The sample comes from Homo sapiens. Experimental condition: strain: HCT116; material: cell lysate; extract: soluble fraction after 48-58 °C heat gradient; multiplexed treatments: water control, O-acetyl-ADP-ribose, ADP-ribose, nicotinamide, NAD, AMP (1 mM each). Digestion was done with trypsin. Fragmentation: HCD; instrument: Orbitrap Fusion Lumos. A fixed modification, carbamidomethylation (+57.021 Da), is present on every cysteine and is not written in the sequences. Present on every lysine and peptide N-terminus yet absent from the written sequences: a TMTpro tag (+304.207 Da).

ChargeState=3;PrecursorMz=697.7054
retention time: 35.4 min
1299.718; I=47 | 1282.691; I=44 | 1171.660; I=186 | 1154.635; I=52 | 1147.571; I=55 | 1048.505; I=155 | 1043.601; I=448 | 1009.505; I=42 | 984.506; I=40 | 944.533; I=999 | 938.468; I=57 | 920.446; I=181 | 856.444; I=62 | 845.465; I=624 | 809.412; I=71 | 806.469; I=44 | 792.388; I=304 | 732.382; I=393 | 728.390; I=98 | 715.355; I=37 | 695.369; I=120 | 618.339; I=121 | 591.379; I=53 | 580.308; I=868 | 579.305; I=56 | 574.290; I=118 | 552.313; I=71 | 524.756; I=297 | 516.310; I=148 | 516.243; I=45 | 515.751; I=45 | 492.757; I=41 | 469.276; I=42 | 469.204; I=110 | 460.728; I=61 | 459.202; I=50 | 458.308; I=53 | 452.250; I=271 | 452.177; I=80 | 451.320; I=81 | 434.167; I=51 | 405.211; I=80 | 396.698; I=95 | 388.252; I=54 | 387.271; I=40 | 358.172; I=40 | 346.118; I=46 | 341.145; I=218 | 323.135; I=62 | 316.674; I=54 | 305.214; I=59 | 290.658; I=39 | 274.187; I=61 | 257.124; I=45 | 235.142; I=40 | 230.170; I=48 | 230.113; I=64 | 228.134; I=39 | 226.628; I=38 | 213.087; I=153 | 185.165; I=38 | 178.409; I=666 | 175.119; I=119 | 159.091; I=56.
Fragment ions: 175.119 y_1, 213.087 internal-PD, 228.134 internal-QV, 257.124 internal-QQ, 274.187 y_2, 305.214 cleaved tag, 341.145 internal-QPD, 346.118 internal-NCA, 387.271 y_3, 452.250 b_1, 458.308 y_4, 459.202 internal-INCA, 469.204 internal-QPDQ, 516.310 b_2-CH4SO, 552.313 a_2, 580.308 b_2, 618.339 y_5, 715.355 y_6-NH3, 728.390 b_4-CH4SO, 732.382 y_6, 792.388 b_4, 845.465 y_7, 856.444 b_5-CH4SO, 920.446 b_5, 944.533 y_8, 984.506 b_6-CH4SO, 1043.601 y_9, 1048.505 b_6, 1147.571 b_7, 1154.635 y_10-NH3, 1171.660 y_10, 1282.691 y_11-NH3, 1299.718 y_11
Best hit: M[Oxidation]QPDQQVVINCAIVR (high)
Modified residues: oxidation on M1
Formula: C82[13C]7H152N24[15N]2O27S2
Calculated monoisotopic mass: 2090.0937 Da
Explained intensity: 70%
Backbone bonds with an ion: 13 of 14
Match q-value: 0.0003
Source protein: Vasodilator-stimulated phosphoprotein (VASP, P50552)
Protein's organism: Homo sapiens
Observed mass: 2090.094 Da